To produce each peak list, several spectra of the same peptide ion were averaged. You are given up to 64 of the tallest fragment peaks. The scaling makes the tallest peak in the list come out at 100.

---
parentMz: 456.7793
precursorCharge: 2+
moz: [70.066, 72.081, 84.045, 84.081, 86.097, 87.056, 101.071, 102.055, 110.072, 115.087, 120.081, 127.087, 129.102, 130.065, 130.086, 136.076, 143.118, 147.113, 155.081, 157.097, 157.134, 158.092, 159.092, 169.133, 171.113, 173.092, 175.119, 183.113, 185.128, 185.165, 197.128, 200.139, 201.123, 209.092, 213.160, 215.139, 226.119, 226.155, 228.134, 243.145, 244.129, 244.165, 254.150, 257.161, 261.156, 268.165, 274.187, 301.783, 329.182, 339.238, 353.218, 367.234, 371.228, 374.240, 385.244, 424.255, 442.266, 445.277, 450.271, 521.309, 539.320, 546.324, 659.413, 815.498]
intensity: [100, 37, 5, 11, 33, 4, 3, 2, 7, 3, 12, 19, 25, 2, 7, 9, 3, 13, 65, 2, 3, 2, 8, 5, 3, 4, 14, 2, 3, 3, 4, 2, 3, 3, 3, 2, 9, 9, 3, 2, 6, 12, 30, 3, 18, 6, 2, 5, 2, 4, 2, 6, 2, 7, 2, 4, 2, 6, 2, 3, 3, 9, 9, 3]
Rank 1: PGVLTALNK
Confidence: almost certain, 99%
Lower-ranked matches: none
Modified residues: none; Calculated mass: 911.5440 Da; Bond coverage: 8 of 8; Organism: Escherichia coli
Interpreted peaks:
70.066 → Imm-P
72.081 → Imm-V
84.081 → Imm-K-NH3
86.097 → Imm-L/I
87.056 → Imm-N
127.087 → a2
129.102 → y1-H2O
130.086 → y1-NH3
147.113 → y1
155.081 → b2
157.097 → internal GV
157.134 → internal AL-CO
173.092 → internal TA
185.128 → internal AL
185.165 → internal VL-CO
197.128 → internal LT-H2O
200.139 → internal LN-CO
213.160 → internal VL
215.139 → internal LT
226.155 → a3
228.134 → internal LN
243.145 → y2-H2O
244.129 → y2-NH3
254.150 → b3
261.156 → y2
339.238 → a4
367.234 → b4
371.228 → y7-NH3^2
374.240 → y3
385.244 → internal VLTA
445.277 → y4
450.271 → b5-H2O
521.309 → b6-H2O
539.320 → b6
546.324 → y5
659.413 → y6
815.498 → y8

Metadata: Organism: Escherichia coli. Fragmentation method: HCD.